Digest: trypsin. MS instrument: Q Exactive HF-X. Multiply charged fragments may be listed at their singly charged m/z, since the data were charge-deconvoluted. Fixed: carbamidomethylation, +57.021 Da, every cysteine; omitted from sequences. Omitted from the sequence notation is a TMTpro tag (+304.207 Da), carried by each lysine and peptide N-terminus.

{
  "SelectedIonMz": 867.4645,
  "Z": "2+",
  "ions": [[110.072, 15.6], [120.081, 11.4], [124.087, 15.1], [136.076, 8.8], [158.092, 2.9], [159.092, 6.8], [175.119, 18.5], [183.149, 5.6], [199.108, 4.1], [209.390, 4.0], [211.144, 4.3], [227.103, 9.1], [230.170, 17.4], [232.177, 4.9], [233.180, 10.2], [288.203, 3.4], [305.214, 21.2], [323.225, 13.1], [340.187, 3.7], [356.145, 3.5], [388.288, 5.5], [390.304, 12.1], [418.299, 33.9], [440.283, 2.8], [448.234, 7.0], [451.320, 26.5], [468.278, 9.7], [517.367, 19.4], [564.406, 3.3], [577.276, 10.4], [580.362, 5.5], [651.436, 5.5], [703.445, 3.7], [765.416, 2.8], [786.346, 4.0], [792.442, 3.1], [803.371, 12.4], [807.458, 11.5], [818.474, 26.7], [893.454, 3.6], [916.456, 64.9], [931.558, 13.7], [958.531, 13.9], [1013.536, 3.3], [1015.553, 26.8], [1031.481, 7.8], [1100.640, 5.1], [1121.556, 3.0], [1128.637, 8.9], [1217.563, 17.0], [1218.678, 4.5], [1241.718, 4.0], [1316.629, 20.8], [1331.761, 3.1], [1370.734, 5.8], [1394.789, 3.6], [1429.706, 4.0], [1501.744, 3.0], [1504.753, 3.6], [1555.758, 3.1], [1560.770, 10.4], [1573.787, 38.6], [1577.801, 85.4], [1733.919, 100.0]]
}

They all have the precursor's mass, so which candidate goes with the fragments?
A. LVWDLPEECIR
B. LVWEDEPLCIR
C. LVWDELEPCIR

A - LVWDLPEECIR. Matched ions (b and y): 14 for A, 9 for B and 11 for C.

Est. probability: 99%
Peak annotations:
* 1733.919 = p
* 916.456 = y7
* 418.299 = b1
* 818.474 = b4
* 305.214 = intact tag
* 1316.629 = y10
* 517.367 = b2
* 175.119 = y1
* 1217.563 = y9
* 931.558 = b5
* 803.371 = y6
* 390.304 = a1
* 577.276 = y4
* 1031.481 = y8
* 448.234 = y3
* 159.092 = immonium W
* 786.346 = y6-NH3
* 703.445 = b3
* 340.187 = internal LPE
* 356.145 = internal PEE
* 288.203 = y2
* 158.092 = y1-NH3